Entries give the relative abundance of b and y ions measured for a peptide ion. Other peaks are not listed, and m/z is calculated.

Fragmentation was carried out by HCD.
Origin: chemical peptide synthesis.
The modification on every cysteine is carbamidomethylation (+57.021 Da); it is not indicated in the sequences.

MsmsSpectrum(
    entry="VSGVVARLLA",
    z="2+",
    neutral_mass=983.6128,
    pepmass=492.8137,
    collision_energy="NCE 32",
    mzs=[187.108, 203.139, 244.129, 335.206, 343.198, 472.324, 543.361, 642.430, 669.404, 782.488, 798.520, 885.552],
    intensities=[280, 50, 210, 30, 120, 70, 410, 969, 40, 70, 999, 819],
    label=["b2", "y2", "b3", "b7^2", "b4", "y4", "y5", "y6", "b7", "b8", "y8", "y9"]
)

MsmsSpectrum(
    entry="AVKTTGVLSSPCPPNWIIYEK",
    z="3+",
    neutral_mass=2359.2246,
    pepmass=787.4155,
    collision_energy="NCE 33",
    mzs=[147.113, 171.113, 276.155, 400.255, 429.258, 439.219, 501.303, 531.785, 552.303, 558.325, 580.311, 657.393, 660.326, 665.387, 708.853, 770.477, 851.466, 857.509, 944.541, 965.509, 1031.519, 1062.562, 1159.615, 1201.625, 1319.645, 1416.698],
    intensities=[150, 70, 80, 50, 30, 220, 30, 100, 170, 70, 709, 260, 20, 80, 40, 110, 90, 70, 100, 90, 70, 250, 999, 50, 50, 90],
    label=["y1", "b2", "y2", "b4", "b9^2", "y3", "b5", "y8^2", "y4", "b6", "y9^2", "b7", "y10^2", "y5", "y11^2", "b8", "y6", "b9", "b10", "y7", "y18^2", "y8", "y9", "b12", "y10", "y11"]
)

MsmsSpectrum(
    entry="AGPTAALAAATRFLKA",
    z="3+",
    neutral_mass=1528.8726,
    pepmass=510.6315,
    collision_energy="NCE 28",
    mzs=[129.066, 226.119, 327.166, 398.203, 439.266, 474.785, 566.846, 602.364, 652.888, 701.414, 720.920, 729.925, 806.488, 877.525, 948.562],
    intensities=[143, 36, 71, 107, 71, 178, 856, 999, 785, 321, 36, 143, 36, 71, 71],
    label=["b2", "b3", "b4", "b5", "y8^2", "y9^2", "y11^2", "y12^2", "y13^2", "y14^2", "b15^2", "y15^2", "y7", "y8", "y9"]
)

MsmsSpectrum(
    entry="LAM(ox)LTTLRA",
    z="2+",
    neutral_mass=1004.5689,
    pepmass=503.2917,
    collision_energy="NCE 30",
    mzs=[185.128, 246.156, 332.164, 359.240, 411.231, 445.248, 446.750, 458.768, 460.288, 546.296, 561.336, 647.343, 674.420, 821.455, 892.492],
    intensities=[340, 90, 420, 90, 360, 40, 120, 20, 340, 20, 999, 40, 909, 539, 240],
    label=["b2", "y2", "b3", "y3", "y7^2", "b4", "y8^2", "b8^2", "y4", "b5", "y5", "b6", "y6", "y7", "y8"]
)

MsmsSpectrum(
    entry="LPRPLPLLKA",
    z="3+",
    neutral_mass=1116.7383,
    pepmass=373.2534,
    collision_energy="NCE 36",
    mzs=[184.126, 211.144, 218.150, 232.653, 271.189, 289.195, 331.234, 337.721, 367.245, 444.318, 454.308, 464.298, 541.371, 577.382, 674.435, 787.519],
    intensities=[100, 649, 899, 170, 110, 10, 250, 20, 430, 120, 20, 999, 170, 589, 949, 390],
    label=["b3^2", "b2", "y2", "b4^2", "y5^2", "b5^2", "y3", "b6^2", "b3", "y4", "y8^2", "b4", "y5", "b5", "b6", "b7"]
)

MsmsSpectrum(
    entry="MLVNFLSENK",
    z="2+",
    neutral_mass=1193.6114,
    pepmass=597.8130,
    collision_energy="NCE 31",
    mzs=[147.113, 245.132, 261.156, 344.200, 390.198, 458.243, 477.230, 590.314, 737.383, 851.426, 950.494, 1063.578],
    intensities=[100, 749, 220, 110, 40, 30, 390, 260, 340, 819, 999, 210],
    label=["y1", "b2", "y2", "b3", "y3", "b4", "y4", "y5", "y6", "y7", "y8", "y9"]
)

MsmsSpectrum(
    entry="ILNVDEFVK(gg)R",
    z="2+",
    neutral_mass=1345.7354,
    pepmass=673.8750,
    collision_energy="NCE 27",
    mzs=[175.119, 227.175, 341.218, 417.257, 440.287, 454.235, 503.769, 516.325, 555.314, 560.791, 617.333, 663.394, 684.356, 792.436, 831.425, 907.463, 930.493, 1006.532, 1120.575, 1172.631, 1233.659],
    intensities=[100, 340, 440, 140, 100, 10, 50, 130, 50, 350, 230, 230, 30, 270, 20, 999, 20, 380, 739, 20, 50],
    label=["y1", "b2", "b3", "y2", "b4", "y6^2", "y7^2", "y3", "b5", "y8^2", "y9^2", "y4", "b6", "y5", "b7", "y6", "b8", "y7", "y8", "b9", "y9"]
)

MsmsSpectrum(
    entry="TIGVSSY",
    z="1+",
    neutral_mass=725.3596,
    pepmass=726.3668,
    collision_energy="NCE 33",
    mzs=[182.081, 215.139, 269.113, 272.160, 356.145, 371.229, 458.261, 545.293],
    intensities=[658, 999, 585, 658, 463, 366, 146, 97],
    label=["y1", "b2", "y2", "b3", "y3", "b4", "b5", "b6"]
)